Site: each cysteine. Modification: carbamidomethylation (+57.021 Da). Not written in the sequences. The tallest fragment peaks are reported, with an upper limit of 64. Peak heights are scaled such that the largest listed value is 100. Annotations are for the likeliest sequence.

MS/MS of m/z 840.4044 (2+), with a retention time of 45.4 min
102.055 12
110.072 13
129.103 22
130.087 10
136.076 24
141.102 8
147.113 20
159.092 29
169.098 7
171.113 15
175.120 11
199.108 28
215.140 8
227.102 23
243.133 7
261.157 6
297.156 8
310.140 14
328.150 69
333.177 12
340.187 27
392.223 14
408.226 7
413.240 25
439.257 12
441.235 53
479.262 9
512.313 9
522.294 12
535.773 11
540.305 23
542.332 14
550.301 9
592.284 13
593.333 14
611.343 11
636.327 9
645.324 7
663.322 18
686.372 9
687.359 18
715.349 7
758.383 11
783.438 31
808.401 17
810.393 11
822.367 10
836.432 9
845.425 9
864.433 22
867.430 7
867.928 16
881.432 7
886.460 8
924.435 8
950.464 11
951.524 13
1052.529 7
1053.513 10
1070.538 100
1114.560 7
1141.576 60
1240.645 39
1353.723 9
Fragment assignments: 147.113 -> y1 +K, 333.177 -> y3 +GE, 822.367 -> y7, 950.464 -> y8 +K, 129.103 -> y1-H2O, 130.087 -> y1-NH3, 886.460 -> y8-CH4SO, 169.098 -> b2-H2O, 808.401 -> parent-CH4SO^2, 102.055 -> imm E, 159.092 -> imm W
Best hit: VSWEEVKNEM(+15.99)VGEK
Probability: 0.90
Molecular formula: C72H114N18O26S | Mass error: +4.2 ppm | Bond coverage: 4 of 13 | Protein's organism: Homo sapiens | Measured neutral mass: 1678.794 Da | Stretches of unproven order: V1-V6, N8-V11, G12-E13
Likely interfering peptide: TPEIVAPQSAHAAFNK, charge 2, m/z 840.94; its peaks: 199.108 -> b2, 261.157 -> y2, 328.150 -> b3, 408.226 -> y3, 441.235 -> b4, 479.262 -> y4, 540.305 -> b5, 550.301 -> y5, 611.343 -> b6, 687.359 -> y6, 845.425 -> y8, 1070.538 -> y10, 1141.576 -> y11, 1240.645 -> y12, 1353.723 -> y13

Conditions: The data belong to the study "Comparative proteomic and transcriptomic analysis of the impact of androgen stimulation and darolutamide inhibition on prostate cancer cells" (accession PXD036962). Sample origin: Homo sapiens. Experimental condition: strain: VCaP; material: prostate cancer cell line. Enzyme used for proteolysis: trypsin. Fragmentation: HCD; instrument: Q Exactive Plus.